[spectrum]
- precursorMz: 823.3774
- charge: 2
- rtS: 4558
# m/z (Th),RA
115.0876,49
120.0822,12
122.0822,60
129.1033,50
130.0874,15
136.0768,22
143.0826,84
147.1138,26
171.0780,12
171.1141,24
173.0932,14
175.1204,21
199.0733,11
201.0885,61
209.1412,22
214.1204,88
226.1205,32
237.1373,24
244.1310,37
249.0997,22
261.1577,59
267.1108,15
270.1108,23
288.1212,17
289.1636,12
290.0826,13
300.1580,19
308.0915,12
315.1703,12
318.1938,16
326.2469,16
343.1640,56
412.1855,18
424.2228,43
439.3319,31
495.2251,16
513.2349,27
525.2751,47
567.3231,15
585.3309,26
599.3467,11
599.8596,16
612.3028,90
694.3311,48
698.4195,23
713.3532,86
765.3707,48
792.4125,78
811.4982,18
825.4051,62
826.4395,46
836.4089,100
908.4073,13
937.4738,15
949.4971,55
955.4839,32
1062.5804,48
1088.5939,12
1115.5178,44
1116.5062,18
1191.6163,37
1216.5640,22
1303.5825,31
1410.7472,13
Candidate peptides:
#1 [Carbamyl]-VAESTC[Carbamidomethyl]ELTSTYNK - 90%
Elemental formula: C67H108N18O28S
Theoretical neutral mass: 1644.7301 Da
Precursor mass error: +6.2 ppm
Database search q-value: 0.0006
Order not fixed by the main ion series: none
Annotation: 612.30 = y5, 214.12 = b2, 713.35 = y6, 143.08 = b1, 201.09 = internal AE, 261.16 = y2, 343.16 = b3, 129.10 = y1-18, 115.09 = a1, 525.28 = y4, 826.44 = y7, 1115.52 = y9, 424.22 = y3, 244.13 = y2-17, 955.48 = y8, 1303.58 = y11, 513.23 = b5-18, 147.11 = y1, 270.11 = internal AES-18, 1216.56 = y10, 136.08 = immonium Y, 412.19 = b4-18, 288.12 = internal AES, 130.09 = y1-17, 937.47 = y8-18, 173.09 = internal AE-28, 290.08 = internal C[Carbamidomethyl]E, 315.17 = a3

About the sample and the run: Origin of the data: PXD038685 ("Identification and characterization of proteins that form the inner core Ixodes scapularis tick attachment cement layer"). Species listed for the study: Ixodes scapularis and Oryctolagus cuniculus. Recorded for this sample: extract: urea protein extract, trypsin digest. The protein sample was treated with trypsin for digestion. Instrument of acquisition: Q Exactive HF.